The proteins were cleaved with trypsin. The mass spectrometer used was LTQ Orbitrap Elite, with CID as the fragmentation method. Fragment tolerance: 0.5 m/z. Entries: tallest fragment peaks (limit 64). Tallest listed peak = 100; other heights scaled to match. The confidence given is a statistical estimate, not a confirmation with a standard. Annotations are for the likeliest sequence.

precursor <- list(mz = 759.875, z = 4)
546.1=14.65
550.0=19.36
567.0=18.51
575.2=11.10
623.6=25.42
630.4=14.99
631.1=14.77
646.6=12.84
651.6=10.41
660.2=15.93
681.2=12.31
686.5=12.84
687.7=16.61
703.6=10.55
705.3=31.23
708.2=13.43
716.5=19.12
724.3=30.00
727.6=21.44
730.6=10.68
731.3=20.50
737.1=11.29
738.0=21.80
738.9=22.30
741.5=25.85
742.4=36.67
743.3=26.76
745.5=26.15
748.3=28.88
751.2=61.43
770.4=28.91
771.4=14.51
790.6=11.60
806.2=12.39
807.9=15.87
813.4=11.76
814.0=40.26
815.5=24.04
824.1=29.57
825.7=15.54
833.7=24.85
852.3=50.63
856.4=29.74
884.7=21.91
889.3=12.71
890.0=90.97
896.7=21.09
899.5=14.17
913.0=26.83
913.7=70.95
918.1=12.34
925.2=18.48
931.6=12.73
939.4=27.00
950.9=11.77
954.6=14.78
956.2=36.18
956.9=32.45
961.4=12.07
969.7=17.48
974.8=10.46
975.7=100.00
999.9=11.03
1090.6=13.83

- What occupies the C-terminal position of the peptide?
  Arginine (R)

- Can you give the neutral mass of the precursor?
  (m/z − 1.00728) × 4 = 3035.471 Da.

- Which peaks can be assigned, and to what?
  770.4 y6 | 956.2 y23+++ | 751.2 b13++ | 896.7 b15++ +QY | 899.5 y7 or b8 | 771.4 y6 M+1

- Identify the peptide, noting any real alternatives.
  LGEALDYHNFVLQQYFAQEPVDFHR
Assignment confidence: high

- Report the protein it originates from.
  Adenylosuccinate synthetase (purA, A0A1E7YJI7), residues 162 to 186.

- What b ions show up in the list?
  b13 and b15.

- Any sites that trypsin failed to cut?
  Zero missed sites.

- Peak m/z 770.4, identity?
  m/z: 770.4 | Ion: y6 | Description: the last 6 residues (PVDFHR), charge 1+